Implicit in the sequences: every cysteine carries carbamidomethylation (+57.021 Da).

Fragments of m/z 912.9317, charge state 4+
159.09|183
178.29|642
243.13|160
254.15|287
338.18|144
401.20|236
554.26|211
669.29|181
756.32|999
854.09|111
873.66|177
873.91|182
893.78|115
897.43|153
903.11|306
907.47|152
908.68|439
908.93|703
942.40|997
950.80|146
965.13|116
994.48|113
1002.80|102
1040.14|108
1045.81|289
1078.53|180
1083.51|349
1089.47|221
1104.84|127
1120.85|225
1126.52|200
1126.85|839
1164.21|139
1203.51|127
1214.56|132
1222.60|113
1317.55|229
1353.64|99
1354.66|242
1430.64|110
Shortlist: {"ASIEIEIDHDVMTEEKLHQINNFWSDSEYR": "very high"}
Mods: none | Formula: C159H238N42O55S | Mass error: +3.8 ppm | Bonds covered: 16 of 29 | Neutral mass: 3647.698 Da
Peak annotations: imm. W = 159.09 | int. IE = 243.13 | b3-H2O = 254.15 | y2 = 338.18 | b4 = 401.20 | y4 = 554.26 | y5 = 669.29 | y6 = 756.32 | b22^3 = 854.09 | b23^3 = 903.11 | parent-NH3^4 = 908.68 | parent-NH3^4 isotope = 908.93 | y7 = 942.40 | b24^3 = 965.13 | y24^3 = 1002.80 | y25^3 = 1045.81 | y26^3 = 1083.51 | y8 = 1089.47 | y27^3 = 1126.52 | y28^3 = 1164.21 | y9 = 1203.51 | b11 = 1222.60 | y10 = 1317.55 | b12 = 1353.64 | y11 = 1430.64

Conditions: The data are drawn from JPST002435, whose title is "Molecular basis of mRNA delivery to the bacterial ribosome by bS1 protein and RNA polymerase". The sample was taken from Escherichia coli. Conditions of this sample: fraction: peptide SEC fraction 7. Proteolysis was carried out with trypsin. The fragmentation method was HCD, and the measurements were made on Orbitrap Fusion Lumos.